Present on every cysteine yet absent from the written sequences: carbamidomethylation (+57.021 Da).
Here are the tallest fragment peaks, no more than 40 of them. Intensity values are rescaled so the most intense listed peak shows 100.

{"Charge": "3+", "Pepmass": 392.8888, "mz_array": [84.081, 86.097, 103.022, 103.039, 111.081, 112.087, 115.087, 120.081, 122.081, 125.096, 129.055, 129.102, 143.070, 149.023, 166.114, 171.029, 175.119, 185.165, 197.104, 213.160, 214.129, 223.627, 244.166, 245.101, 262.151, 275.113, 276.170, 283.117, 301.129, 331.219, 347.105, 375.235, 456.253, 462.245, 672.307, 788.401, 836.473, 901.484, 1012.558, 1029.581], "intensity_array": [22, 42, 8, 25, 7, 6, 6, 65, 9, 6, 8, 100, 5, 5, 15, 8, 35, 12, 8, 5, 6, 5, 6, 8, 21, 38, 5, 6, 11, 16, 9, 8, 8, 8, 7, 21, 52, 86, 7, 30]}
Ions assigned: 84.081 [Imm-K-17], 86.097 [Imm-L/I], 112.087 [Imm-R-17], 120.081 [Imm-F], 166.114 [y2^2], 175.119 [y1], 185.165 [IV-28 internal], 213.160 [IV internal], 223.627 [y3^2], 276.170 [b2], 331.219 [y2], 672.307 [y5-17], 788.401 [y6], 901.484 [y7], 1012.558 [y8-17], 1029.581 [y8]
Candidate peptides:
1) FKIVNEDRR | 0.99
Monoisotopic mass: 1175.6411 Da
Precursor mass error: +2.9 ppm
Matched intensity: 50%
Organism: Saccharomyces cerevisiae
Residues whose order the peaks leave open: V4-E6

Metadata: The study covers Chlamydomonas reinhardtii and Saccharomyces cerevisiae. Proteins were digested with trypsin. Acquired on Q Exactive HF. Note that fragments of known charge are reported as if singly charged.